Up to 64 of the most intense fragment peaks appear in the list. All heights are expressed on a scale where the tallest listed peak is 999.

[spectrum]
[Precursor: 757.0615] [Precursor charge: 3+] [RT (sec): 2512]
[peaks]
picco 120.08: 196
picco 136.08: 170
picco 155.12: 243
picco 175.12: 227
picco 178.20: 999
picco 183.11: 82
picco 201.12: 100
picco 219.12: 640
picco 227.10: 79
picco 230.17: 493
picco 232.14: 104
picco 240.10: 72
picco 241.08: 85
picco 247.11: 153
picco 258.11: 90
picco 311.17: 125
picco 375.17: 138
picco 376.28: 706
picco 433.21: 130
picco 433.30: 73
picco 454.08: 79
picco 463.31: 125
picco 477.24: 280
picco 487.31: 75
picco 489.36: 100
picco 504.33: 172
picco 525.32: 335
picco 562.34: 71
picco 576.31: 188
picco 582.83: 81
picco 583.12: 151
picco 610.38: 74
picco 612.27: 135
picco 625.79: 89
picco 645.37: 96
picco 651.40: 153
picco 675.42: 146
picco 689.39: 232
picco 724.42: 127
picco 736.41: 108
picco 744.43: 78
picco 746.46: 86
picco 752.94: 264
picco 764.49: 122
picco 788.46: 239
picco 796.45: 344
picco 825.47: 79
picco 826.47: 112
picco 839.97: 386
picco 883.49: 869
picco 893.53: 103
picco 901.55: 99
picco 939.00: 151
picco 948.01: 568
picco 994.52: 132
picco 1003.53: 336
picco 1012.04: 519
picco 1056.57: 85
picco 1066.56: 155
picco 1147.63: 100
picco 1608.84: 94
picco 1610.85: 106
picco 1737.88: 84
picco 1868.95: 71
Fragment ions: 120.08 F immonium | 183.11 b2-CH4SO+ | 219.12 a2+ | 230.17 whole tag | 240.10 internal QE-H2O | 247.11 b2+ | 258.11 internal QE | 311.17 b3-CH4SO+ | 375.17 b3+ | 376.28 y1+ | 487.31 y2-NH3+ | 504.33 y2+ | 525.32 y6++ | 582.83 y7++ | 651.40 y3+ | 724.42 y10++ | 752.94 y11++ | 764.49 y4+ | 796.45 y12++ | 839.97 y13++ | 883.49 y14++ | 893.53 y5+ | 939.00 y15-H2O++ | 948.01 y15++ | 1003.53 y16-NH3++ | 1012.04 y16++ | 1147.63 y7-NH3+
Best candidate: M[Oxidation]VQESSSGGLLDRELFQK[TMT6plex]
Confidence in the match: 99%
Modified residues: oxidation on M1 and a TMT 6/10/11-plex tag on K18
Chemical formula: C94[13C]4H162N25[15N]O33S
Monoisotopic mass: 2268.1623 Da
Explained intensity: 57%
Bond coverage: 14 of 17
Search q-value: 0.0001
Taxon: Mus musculus

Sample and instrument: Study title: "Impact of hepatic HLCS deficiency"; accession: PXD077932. The sample was sourced from Mus musculus. Protein cleavage by trypsin. Acquisition details: instrument Orbitrap Fusion Lumos, fragmentation HCD.